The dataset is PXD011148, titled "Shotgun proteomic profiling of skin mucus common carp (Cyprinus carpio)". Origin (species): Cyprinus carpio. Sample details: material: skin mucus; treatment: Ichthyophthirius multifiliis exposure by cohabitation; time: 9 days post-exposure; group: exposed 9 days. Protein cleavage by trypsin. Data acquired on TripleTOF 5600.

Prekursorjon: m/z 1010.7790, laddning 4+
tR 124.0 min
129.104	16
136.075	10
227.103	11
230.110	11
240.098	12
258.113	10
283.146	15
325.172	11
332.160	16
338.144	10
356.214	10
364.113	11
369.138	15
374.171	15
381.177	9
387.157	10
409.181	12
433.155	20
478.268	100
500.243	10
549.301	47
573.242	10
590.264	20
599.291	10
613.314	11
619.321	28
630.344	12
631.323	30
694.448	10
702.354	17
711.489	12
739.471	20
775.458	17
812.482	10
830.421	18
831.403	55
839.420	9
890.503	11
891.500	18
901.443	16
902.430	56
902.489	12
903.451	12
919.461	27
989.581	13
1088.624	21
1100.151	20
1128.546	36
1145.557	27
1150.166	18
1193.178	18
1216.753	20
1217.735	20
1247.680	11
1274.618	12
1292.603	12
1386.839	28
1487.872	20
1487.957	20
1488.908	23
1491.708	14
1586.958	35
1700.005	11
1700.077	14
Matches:
1. QTAPIHAEAPEFTDM[Oxidation]SVEQEILVTGIKVVDLLAPYAK - 90%
PTMs: oxidation on M15
Monoisotopic mass: 4039.0864 Da
Precursor mass error: +0.1 ppm
Share of listed intensity explained: 68%
Bond coverage: 17 of 36
Precursor neutral mass: 4039.087 Da
Residues the ladder does not order: Q1-T2, A3-A9, P10-E11, T13-M15, S16-V17, E18-I21, G25-I26, P34-K37
What each peak is: 478.27: y4; 902.43: b9-NH3; 831.40: b8-NH3; 549.30: y5; 1128.55: b11-NH3; 1586.96: y15; 631.32: b6-NH3; 619.32: int. PIHAEA; 1386.84: y13; 1145.56: b11; 919.46: b9; 1088.62: y10; 1487.87: y14; 1216.75: y11; 1100.15: y20++; 830.42: b8-H2O; 1193.18: y22++; 702.35: b7-NH3; 775.46: y7; 901.44: b9-H2O; 332.16: int. APY; 374.17: int. PEF; 989.58: y9; 1274.62: b12-H2O; 409.18: int. HAEA; 630.34: b6-H2O; 1292.60: b12; 890.50: y8; 227.10: int. PE; 230.11: b2; 1700.01: y16; 136.08: imm Y; 338.14: int. HAE; 356.21: int. EIL; 500.24: b10-NH3++; 381.18: b4-NH3